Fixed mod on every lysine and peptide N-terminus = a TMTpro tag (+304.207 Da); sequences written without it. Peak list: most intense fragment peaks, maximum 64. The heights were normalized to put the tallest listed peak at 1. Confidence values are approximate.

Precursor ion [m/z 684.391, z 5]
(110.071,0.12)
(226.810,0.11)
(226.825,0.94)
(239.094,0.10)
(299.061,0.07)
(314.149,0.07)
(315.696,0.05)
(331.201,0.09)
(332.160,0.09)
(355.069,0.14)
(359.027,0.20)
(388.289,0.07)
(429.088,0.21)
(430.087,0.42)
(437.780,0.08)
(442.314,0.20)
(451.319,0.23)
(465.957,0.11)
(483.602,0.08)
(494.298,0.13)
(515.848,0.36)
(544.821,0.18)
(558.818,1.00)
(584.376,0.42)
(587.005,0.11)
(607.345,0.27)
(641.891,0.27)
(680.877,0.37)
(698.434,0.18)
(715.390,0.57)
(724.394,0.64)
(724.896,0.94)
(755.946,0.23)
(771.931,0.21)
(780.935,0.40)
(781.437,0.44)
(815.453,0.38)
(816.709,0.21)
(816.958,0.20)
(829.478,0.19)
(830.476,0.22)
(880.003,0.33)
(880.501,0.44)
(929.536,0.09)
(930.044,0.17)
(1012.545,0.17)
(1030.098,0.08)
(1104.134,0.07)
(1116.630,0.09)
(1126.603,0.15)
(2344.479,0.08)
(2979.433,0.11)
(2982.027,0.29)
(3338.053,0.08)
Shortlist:
1. RAEVLNEPFSLVTFDIDHFKK (99%)
Calculated monoisotopic mass: 3416.9278 Da
Matched intensity: 67%
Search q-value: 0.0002
Source protein: diguanylate cyclase (Bd0742, Q6MPU8)
Precursor neutral mass: 3416.919 Da
Peak labels: {"558.818": "b7^2", "724.896": "b10^2 isotope", "724.394": "b10^2", "715.390": "b10-H2O^2", "880.501": "y9^2 isotope", "781.437": "b11^2 isotope", "584.376": "y4^2", "780.935": "b11^2", "680.877": "b9^2", "515.848": "y3^2", "880.003": "y9^2", "607.345": "b8^2", "641.891": "y5^2", "755.946": "y7^2", "451.319": "y1", "830.476": "b12^2", "771.931": "b11-H2O^2", "442.314": "y2^2", "829.478": "y8^2", "698.434": "y6^2", "930.044": "y10^2 isotope", "494.298": "b6^2", "110.071": "imm(H)", "465.957": "y6^3", "587.005": "y9^3", "331.201": "b3^2", "929.536": "y10^2", "1116.630": "b7", "332.160": "PFS internal", "314.149": "PFS-H2O internal"}

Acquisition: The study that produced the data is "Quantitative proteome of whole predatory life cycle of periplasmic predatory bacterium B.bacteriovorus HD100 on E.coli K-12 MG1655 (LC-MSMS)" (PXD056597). Sample origin: Bdellovibrio bacteriovorus HD100. Conditions of this sample: strain: HD100 and K-12 MG1655; material: cell pellet; genotype: wild type; medium: Ca/HEPES buffer. Enzyme used for proteolysis: trypsin. MS/MS acquired on Orbitrap Fusion Lumos.